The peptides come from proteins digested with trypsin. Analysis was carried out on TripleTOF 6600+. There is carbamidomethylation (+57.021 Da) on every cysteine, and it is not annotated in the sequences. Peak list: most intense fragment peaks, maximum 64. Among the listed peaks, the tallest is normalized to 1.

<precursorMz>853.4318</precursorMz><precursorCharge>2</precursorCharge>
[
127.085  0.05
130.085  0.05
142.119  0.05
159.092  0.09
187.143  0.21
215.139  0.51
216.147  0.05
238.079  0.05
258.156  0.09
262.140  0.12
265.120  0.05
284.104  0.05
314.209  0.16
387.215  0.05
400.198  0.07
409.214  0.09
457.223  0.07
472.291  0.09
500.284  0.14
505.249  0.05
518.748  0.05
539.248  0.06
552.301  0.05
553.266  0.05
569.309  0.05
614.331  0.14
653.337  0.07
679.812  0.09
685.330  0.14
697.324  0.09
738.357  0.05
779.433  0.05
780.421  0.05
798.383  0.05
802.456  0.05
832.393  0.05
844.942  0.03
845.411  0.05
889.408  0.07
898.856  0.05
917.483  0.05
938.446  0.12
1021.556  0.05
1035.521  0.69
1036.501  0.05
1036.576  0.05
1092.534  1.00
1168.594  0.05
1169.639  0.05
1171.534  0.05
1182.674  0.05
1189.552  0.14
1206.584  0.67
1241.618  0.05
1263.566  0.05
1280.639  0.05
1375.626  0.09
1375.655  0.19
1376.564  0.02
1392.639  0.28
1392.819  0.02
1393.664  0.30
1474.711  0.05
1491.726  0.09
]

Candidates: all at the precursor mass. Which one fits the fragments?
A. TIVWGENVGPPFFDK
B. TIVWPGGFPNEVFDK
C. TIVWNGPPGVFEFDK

Answer: C

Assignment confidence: 99%
Fragment matches:
m/z 1092.534: y10
m/z 1035.521: y9
m/z 1206.584: y11
m/z 215.139: b2
m/z 1392.639: y12
m/z 187.143: a2
m/z 314.209: b3
m/z 685.330: y5
m/z 500.284: b4
m/z 614.331: b5
m/z 1189.552: y11-NH3
m/z 262.140: y2
m/z 938.446: y8
m/z 159.092: immonium W
m/z 409.214: y3
m/z 472.291: a4
m/z 1375.626: y12-NH3
m/z 1491.726: y13
m/z 653.337: b6-H2O
m/z 400.198: VWN internal
m/z 130.085: y1-NH3
m/z 1021.556: b10
m/z 1168.594: b11
m/z 1280.639: b12-NH3
m/z 1474.711: y13-NH3